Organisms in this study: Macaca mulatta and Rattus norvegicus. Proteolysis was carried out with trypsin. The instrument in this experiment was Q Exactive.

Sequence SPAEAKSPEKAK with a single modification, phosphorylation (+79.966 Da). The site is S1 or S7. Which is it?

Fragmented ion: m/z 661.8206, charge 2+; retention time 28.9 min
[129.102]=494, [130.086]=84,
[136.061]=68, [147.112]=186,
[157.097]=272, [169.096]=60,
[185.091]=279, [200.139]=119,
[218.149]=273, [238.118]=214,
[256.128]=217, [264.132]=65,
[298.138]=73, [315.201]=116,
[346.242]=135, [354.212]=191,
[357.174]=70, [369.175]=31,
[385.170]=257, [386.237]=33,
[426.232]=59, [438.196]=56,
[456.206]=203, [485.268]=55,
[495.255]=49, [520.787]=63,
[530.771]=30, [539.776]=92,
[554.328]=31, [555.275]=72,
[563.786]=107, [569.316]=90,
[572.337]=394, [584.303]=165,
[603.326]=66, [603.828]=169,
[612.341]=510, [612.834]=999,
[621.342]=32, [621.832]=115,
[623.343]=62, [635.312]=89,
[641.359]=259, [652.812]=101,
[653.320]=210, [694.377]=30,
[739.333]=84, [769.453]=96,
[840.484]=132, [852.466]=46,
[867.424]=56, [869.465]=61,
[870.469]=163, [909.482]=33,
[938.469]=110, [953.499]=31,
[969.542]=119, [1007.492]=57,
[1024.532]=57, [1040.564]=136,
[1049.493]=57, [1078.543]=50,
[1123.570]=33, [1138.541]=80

b2 at 185.091, b3 at 256.128 and b4 at 385.170: consistent with S7, not with S1. Answer: S7 (SPAEAKS(ph)PEKAK).

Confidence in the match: 99%
Fragment matches: y1 147.112, y2 218.149, y3 346.242, y5 572.337, y6 739.333, y7 867.424, y8 938.469, y10 1138.541, b2 185.091, b3 256.128, b4 385.170, b5 456.206, b6 584.303, y1-H2O 129.102, y1-NH3 130.086, y2-H2O 200.139, y5-H2O 554.328, y6-H3PO4 641.359, y7-H3PO4 769.453, y8-H3PO4 840.484, y9-H3PO4 969.542, y9-H2O 1049.493, y9-H3PO4^2 485.268, y10-H3PO4 1040.564, y10-H3PO4^2 520.787, y11-H3PO4^2 569.316, b3-H2O 238.118, b5-H2O 438.196, b7-H3PO4 653.320, b11-H3PO4 1078.543, b11-H3PO4^2 539.776, a2 157.097, a4 357.174, precursor-H3PO4^2 612.834, precursor-H2O^2 652.812, int PA 169.096, int PAE 298.138, int PAEA 369.175, int PEKA 426.232